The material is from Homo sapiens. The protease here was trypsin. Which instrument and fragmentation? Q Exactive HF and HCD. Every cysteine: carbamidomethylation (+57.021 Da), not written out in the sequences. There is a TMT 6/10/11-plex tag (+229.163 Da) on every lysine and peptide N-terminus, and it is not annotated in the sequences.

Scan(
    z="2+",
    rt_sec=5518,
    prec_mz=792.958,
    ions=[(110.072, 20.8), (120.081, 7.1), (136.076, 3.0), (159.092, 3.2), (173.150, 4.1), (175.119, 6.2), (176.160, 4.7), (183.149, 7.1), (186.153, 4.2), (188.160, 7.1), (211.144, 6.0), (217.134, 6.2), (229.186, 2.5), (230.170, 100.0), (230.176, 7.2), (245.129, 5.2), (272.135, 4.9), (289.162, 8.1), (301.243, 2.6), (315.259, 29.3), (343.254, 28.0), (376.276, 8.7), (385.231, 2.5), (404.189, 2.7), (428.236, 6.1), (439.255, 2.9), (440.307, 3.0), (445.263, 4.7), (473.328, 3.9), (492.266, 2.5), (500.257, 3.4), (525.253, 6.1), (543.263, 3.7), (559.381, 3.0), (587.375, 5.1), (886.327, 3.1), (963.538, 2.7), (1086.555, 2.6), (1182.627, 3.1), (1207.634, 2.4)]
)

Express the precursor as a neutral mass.
The neutral mass is 1583.901 Da, from (m/z − 1.00728) × 2.

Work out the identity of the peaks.
175.119	y1
289.162	y2
445.263	y3
343.254	b1
440.307	b2
587.375	b3
272.135	y2-NH3
428.236	y3-NH3
543.263	y4-NH3
315.259	a1
559.381	a3
439.255	int PIID
120.081	F immonium
230.170	tag ion

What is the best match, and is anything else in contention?
1. LPFPIIDDRNR, 99%

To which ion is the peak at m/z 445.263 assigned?
m/z 445.263 is due to y3, that is, the last 3 residues (RNR), charge 1+.

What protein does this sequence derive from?
Peroxiredoxin-6 (PRDX6, P30041), residues 98 to 108.

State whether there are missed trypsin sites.
1 missed, following R9.

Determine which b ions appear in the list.
b1, b2 and b3.